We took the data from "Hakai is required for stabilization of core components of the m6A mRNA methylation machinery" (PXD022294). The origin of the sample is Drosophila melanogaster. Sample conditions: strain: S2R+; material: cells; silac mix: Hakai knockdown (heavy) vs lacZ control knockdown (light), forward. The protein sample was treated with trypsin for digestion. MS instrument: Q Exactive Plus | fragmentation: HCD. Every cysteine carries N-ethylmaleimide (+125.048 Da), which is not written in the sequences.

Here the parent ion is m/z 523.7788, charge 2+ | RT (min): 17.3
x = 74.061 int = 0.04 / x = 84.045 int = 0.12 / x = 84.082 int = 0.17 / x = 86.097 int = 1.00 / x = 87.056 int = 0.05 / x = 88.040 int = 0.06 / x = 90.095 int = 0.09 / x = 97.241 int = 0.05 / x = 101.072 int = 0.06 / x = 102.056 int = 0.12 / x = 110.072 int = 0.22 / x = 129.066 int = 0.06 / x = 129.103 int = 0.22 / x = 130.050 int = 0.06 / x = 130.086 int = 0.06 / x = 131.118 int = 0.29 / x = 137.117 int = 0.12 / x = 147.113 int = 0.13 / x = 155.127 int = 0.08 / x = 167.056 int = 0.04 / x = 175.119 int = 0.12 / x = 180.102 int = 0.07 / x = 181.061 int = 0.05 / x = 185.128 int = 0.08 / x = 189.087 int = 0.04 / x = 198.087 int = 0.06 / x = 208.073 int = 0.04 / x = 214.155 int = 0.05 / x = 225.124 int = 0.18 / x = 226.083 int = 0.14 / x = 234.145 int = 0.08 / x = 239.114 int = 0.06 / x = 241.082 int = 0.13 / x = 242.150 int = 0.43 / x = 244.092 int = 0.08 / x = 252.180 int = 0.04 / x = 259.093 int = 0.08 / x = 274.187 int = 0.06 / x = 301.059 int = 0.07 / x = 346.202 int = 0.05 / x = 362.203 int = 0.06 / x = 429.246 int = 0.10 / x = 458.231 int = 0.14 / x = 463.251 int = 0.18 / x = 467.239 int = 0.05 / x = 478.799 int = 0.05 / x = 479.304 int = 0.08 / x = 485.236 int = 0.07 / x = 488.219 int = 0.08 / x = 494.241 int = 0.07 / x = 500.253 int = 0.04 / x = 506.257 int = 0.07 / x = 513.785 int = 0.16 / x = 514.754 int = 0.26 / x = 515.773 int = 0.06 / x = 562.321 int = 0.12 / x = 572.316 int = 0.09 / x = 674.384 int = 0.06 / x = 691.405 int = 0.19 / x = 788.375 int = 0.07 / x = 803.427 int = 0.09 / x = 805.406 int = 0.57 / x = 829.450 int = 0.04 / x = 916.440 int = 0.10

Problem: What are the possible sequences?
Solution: LQNEVTQSK
P(correct): 0.99

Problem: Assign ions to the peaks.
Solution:
86.097	immonium L/I
805.406	y7+
242.150	b2+
129.103	y1-H2O+
463.251	y4+
225.124	b2-NH3+
84.082	immonium K-NH3
458.231	y8-H2O++
226.083	internal NE-H2O
147.113	y1+
102.056	immonium E
562.321	y5+
84.045	immonium E-H2O
916.440	y8-NH3+
234.145	y2+
244.092	internal NE
788.375	y7-NH3+
485.236	b4+
101.072	immonium Q
130.086	y1-NH3+
362.203	y3+
214.155	a2+
87.056	immonium N
467.239	y8++
74.061	immonium T

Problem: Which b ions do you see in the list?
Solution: b2 and b4.

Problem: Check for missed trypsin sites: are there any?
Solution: It has none.